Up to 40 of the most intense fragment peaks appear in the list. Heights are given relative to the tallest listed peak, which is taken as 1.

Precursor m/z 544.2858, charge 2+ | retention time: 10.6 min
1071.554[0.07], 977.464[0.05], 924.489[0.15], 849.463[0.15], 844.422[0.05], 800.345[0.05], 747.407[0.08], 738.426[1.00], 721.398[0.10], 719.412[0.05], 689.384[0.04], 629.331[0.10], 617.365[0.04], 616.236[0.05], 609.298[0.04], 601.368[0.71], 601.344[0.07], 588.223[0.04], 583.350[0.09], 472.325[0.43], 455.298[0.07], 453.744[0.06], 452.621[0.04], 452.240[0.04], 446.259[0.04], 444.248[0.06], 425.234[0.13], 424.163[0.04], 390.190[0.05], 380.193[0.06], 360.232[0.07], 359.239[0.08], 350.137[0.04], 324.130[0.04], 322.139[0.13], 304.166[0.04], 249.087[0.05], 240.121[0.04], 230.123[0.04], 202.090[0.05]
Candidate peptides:
  YE[Carbamidomethyl]HELALR (possible)
  [Carbamidomethyl]-YEHELALR (unlikely)
The peaks do not settle the modification site.
Protein: Keratin, type I cytoskeletal 16 (KRT16, P08779)
Protein positions: 206-213
Species: Homo sapiens
Neutral mass: 1086.557 Da
Interpreted peaks (best match): y3 = 359.239, y4 = 472.325, y5 = 601.368, y6 = 738.426, y7 = 924.489, b2 = 350.137, b4 = 616.236, y4-NH3 = 455.298, y6-NH3 = 721.398, y7-H2O++ = 453.744, a2 = 322.139, internal E[Carbamidomethyl]H = 324.130, internal HEL = 380.193

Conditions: Peptides were produced with trypsin as the protease. Source instrument: timsTOF Pro.